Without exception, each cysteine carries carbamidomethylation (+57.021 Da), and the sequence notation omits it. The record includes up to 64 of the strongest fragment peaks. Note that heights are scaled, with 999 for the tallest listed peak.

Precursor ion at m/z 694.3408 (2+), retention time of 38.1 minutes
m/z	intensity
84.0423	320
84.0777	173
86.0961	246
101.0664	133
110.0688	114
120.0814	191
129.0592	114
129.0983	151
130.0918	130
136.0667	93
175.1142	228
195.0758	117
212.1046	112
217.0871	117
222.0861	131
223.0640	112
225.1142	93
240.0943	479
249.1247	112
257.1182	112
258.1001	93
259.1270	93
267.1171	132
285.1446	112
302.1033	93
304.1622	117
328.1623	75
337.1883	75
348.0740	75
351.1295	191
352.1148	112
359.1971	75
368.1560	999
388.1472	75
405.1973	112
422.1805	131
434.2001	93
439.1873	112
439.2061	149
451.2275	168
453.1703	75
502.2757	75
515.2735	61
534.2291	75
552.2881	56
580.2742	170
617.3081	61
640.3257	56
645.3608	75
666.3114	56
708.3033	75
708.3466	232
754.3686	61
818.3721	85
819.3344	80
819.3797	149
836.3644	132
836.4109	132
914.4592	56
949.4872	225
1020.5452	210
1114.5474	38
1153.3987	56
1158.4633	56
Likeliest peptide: (pyro)-QQQALQQEFER
Confidence: confident
PTMs: cyclisation to pyroglutamate on the N-terminus; Chemical formula: C59H90N18O21; Calculated monoisotopic mass: 1386.6528 Da; Precursor mass error: +10.3 ppm; Share of listed intensity explained: 58%; Backbone bonds with an ion: 9 of 10; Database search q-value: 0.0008; Stretches of unproven order: Q1-Q2
Explained peaks: 368.16 -> b3; 240.09 -> b2; 84.04 -> a1; 86.10 -> imm. L/I; 708.35 -> y5; 175.11 -> y1; 949.49 -> y7; 1020.55 -> y8; 120.08 -> imm. F; 351.13 -> b3-NH3; 580.27 -> y4; 451.23 -> y3; 819.38 -> y6-NH3; 836.41 -> y6; 422.18 -> b4-NH3; 222.09 -> b2-H2O; 304.16 -> y2; 212.10 -> a2; 223.06 -> b2-NH3; 439.19 -> b4; 434.20 -> y3-NH3; 818.37 -> y6-H2O; 328.16 -> int QQA; 534.23 -> int QEFE; 552.29 -> b5

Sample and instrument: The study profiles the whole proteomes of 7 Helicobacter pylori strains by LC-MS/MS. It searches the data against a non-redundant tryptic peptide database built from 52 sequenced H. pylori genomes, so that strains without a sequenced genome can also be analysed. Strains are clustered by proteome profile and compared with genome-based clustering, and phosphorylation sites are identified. The digest was prepared with trypsin.